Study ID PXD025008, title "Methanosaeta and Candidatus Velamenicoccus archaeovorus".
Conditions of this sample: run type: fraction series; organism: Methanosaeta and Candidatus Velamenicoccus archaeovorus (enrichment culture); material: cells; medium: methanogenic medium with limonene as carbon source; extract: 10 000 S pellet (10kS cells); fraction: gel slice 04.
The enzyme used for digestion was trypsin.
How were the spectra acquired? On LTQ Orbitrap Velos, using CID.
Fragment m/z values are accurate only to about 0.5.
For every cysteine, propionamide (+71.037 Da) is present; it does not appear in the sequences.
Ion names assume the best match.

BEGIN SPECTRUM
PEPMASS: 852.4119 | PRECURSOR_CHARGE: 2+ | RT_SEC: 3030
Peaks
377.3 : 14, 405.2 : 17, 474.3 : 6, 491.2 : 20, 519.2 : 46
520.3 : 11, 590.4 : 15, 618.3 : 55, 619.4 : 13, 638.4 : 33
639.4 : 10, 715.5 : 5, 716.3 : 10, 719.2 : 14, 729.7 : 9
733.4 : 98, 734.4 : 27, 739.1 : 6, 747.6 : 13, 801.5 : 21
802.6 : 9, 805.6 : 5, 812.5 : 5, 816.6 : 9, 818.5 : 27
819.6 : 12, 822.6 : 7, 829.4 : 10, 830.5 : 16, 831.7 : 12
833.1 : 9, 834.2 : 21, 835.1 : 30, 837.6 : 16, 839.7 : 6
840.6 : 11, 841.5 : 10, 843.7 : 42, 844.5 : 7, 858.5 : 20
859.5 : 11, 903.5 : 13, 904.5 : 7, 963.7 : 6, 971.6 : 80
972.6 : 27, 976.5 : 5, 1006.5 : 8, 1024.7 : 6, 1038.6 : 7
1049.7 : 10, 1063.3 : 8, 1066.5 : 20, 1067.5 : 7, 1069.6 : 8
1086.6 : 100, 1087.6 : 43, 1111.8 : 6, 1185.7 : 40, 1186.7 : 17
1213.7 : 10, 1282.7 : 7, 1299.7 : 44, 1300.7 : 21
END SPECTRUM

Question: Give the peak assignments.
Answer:
638.4  y5
801.5  y6
858.5  y7
971.6  y8
1086.6  y9
1185.7  y10
1299.7  y11
719.2  y12(2+)
747.6  y13(2+)
405.2  b4
519.2  b5
618.3  b6
733.4  b7
903.5  b9
1066.5  b10
1213.7  b11
1300.7  b12
474.3  y4-NH3
1069.6  y9-NH3
716.3  b7-NH3
829.4  b8-NH3
377.3  a4
590.4  a6
1038.6  a10
491.2  y4 or a5
843.7  precursor-H2O(2+)
520.3  b5 iso1
619.4  b6 iso1
639.4  y5 iso1
734.4  b7 iso1
802.6  y6 iso1
859.5  y7 iso1
904.5  b9 iso1
972.6  y8 iso1
1067.5  b10 iso1
1087.6  y9 iso1
1186.7  y10 iso1

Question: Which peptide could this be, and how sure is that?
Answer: [Gln->pyro-Glu]-QVGHNVDIGYFSQTR (near certain)

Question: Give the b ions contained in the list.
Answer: b4, b5, b6, b7, b9, b10, b11 and b12.